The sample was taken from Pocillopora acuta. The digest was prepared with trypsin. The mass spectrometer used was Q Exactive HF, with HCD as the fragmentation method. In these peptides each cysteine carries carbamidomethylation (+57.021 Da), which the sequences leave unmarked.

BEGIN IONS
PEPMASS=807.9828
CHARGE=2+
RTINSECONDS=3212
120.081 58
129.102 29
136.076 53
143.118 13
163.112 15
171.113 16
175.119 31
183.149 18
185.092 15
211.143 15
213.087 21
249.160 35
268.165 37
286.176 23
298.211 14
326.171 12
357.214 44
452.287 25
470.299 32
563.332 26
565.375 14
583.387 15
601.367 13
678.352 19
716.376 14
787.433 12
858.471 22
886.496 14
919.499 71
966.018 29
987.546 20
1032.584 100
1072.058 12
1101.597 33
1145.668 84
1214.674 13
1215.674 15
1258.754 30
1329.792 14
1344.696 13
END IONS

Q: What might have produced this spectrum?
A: ATLALIILQDQFLR (almost certain)

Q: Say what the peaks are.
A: 175.119 = y1 +R, 563.332 = y4 +QFL, 678.352 = y5 +D, 919.499 = y7 +LQ, 1032.584 = y8 +I, 1145.668 = y9 +I, 1258.754 = y10 +L, 1329.792 = y11 +A, 286.176 = b3 +ATL, 357.214 = b4 +A, 470.299 = b5 +L, 583.387 = b6 +I, 268.165 = b3-H2O, 452.287 = b5-H2O, 565.375 = b6-H2O, 298.211 = internal LAL, 120.081 = imm F

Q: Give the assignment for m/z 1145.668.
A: That's y9 at m/z 1145.668, in other words the last 9 residues (IILQDQFLR), charge 1+.